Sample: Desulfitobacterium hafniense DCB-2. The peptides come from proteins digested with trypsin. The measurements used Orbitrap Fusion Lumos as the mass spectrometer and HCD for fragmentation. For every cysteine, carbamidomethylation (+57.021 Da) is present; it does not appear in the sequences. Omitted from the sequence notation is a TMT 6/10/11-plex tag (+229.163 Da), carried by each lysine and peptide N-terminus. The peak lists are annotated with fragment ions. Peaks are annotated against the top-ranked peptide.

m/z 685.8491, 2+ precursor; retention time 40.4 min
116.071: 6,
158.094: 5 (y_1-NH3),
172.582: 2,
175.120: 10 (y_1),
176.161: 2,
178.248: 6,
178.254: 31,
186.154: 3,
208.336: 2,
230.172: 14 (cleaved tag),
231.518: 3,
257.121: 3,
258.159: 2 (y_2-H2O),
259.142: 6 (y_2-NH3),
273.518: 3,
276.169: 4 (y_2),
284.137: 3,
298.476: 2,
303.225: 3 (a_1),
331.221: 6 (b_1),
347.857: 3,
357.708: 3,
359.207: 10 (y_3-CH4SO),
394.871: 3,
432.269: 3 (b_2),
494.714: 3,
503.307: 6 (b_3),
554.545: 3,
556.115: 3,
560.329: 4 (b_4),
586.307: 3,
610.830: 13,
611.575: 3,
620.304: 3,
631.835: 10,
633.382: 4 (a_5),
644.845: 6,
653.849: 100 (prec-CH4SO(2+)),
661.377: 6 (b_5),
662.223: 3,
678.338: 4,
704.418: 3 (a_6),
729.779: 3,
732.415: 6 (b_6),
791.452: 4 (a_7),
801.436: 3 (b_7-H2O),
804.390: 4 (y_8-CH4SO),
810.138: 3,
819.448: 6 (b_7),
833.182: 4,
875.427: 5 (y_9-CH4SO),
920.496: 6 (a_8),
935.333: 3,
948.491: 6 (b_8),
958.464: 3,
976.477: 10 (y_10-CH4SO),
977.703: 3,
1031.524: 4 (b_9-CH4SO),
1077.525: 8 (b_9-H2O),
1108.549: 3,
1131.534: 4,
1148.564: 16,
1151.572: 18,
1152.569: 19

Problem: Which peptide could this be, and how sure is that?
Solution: TTAGTASEM(+15.99)TR
ID confidence: 0.99

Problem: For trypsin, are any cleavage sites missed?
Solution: Zero.

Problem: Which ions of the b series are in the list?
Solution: b1, b2, b3, b4, b5, b6, b7 and b8.

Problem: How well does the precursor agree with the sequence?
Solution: Theoretical m/z 685.8428; mass error +9.2 ppm.